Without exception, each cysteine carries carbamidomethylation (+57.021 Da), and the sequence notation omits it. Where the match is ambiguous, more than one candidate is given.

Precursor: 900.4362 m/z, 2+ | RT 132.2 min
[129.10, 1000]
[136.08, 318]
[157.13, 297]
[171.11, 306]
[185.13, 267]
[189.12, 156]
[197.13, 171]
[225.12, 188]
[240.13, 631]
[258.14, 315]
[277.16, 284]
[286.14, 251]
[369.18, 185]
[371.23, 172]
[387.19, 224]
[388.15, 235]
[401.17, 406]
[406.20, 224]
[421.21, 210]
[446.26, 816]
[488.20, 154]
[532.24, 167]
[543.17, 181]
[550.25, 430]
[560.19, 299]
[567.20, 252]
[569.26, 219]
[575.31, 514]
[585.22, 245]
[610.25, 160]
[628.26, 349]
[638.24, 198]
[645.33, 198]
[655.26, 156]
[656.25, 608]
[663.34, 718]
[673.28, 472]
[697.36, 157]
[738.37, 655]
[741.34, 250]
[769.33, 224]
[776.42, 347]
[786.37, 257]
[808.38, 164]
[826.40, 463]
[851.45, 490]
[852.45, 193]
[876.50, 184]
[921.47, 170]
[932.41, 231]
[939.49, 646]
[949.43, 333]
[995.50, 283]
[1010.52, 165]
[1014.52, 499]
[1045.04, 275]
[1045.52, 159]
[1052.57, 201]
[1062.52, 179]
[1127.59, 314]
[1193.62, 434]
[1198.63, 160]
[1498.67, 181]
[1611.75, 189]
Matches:
  IGDDSNALYLYEKELG: 99%
Mods: none; Chemical formula: C80H122N18O29; Calculated monoisotopic mass: 1798.8625 Da; Share of listed intensity explained: 56%; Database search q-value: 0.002; Protein: Bacterial non-heme ferritin (ftnA, Q99SZ3); Position in protein: 144-159; Species: Staphylococcus aureus; Neutral mass: 1798.858 Da; Cleavage: one end was not made by the enzyme
Fragment annotation: 446.26 = y4 | 738.37 = y6 | 656.25 = b7-NH3 | 575.31 = y5 | 1014.52 = y8 | 851.45 = y7 | 673.28 = b7 | 550.25 = internal YEKE | 401.17 = b4 | 949.43 = b9 | 136.08 = imm(Y) | 258.14 = a3 | 1127.59 = y9 | 171.11 = b2 | 157.13 = internal AL-CO | 277.16 = internal LY | 185.13 = internal AL | 786.37 = b8 | 286.14 = b3 | 585.22 = b6-NH3 | 388.15 = internal DSNA | 932.41 = b9-NH3 | 769.33 = b8-NH3 | 387.19 = internal EKE | 406.20 = internal LYE | 569.26 = internal YLYE | 421.21 = internal YEK | 1611.75 = b14 | 369.18 = internal EKE-H2O | 1062.52 = b10 | 371.23 = internal KEL | 1198.63 = y10 | 655.26 = b7-H2O | 189.12 = y2 | 488.20 = b5

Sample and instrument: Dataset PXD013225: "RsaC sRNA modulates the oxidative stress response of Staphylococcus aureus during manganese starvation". This one is from Staphylococcus aureus. Experimental condition: material: cytoplasmic proteins; method: label-free nanoLC-MS/MS. The enzyme used for digestion was trypsin.